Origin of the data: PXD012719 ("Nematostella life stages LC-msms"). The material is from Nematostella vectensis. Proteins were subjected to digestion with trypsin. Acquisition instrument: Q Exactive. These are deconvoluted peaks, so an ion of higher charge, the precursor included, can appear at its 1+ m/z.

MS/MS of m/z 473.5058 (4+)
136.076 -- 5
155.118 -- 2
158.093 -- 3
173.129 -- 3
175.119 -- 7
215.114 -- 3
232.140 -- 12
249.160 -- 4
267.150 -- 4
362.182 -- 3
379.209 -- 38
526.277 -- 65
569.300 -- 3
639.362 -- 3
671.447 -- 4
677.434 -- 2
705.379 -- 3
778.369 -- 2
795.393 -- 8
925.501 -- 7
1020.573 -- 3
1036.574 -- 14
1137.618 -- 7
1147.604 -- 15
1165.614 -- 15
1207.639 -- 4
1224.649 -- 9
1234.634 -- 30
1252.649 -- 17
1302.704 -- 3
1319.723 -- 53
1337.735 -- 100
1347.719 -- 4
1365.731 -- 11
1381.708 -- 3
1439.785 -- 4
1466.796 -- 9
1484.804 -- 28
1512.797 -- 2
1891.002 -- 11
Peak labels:
  175.119 y1
  232.140 y2
  379.209 y3
  526.277 y4
  639.362 y5
  569.300 b4
  795.393 b6
  1036.574 b8
  1165.614 b9
  1252.649 b10
  1365.731 b11
  1512.797 b12
  158.093 y1-NH3
  215.114 y2-NH3
  362.182 y3-NH3
  1207.639 y10-H2O
  778.369 b6-NH3
  1147.604 b9-H2O
  1234.634 b10-H2O
  1347.719 b11-H2O
  1137.618 a9
  1224.649 a10
  1337.735 a11
  1484.804 a12
  1891.002 parent
Candidate: C(+39.99)LRRPEIKESIFFGR
Certainty: 0.70
Measured neutral mass: 1889.994 Da